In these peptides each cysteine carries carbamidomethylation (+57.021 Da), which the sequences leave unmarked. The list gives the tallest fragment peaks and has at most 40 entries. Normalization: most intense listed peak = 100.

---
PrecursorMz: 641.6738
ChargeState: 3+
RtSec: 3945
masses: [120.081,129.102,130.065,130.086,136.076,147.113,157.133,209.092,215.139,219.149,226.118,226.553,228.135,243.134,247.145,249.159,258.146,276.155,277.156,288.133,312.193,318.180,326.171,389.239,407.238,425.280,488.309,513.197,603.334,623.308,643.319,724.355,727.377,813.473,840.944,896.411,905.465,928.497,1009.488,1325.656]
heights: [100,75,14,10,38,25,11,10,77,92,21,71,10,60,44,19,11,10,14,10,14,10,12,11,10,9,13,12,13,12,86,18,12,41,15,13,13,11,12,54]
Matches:
#1 IEINKPNADDPIDVLEK - 0.99
Monoisotopic mass: 1921.9997 Da
Share of listed intensity explained: 44%
Bonds covered: 11 of 16
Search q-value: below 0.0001
Protein: Nicotinate-nucleotide--dimethylbenzimidazole phosphoribosyltransferase (cobT, H9UE14)
Species: Fervidobacterium pennivorans
Observed mass: 1922.000 Da
Order not fixed by the main ion series: I3-N4, P6-D9, P11-I12
Interpreted peaks:
y1-H2O	129.10
y1-NH3	130.09
y1	147.11
a2	215.14
b2	243.13
y2-H2O	258.15
y2	276.16
internal DPI	326.17
y3	389.24
y7++	407.24
y4	488.31
internal PNADD	513.20
y5	603.33
y13++	727.38
y7	813.47
y15++	840.94
y16++	905.47
y8	928.50
y12	1325.66

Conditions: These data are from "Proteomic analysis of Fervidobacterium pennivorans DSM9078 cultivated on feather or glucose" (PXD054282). The biological source of the sample is Fervidobacterium pennivorans DSM 9078. The sample: strain: DSM 9078; genome: CP003260. Digested with trypsin. Measurements were performed with Orbitrap Exploris 480 as the instrument.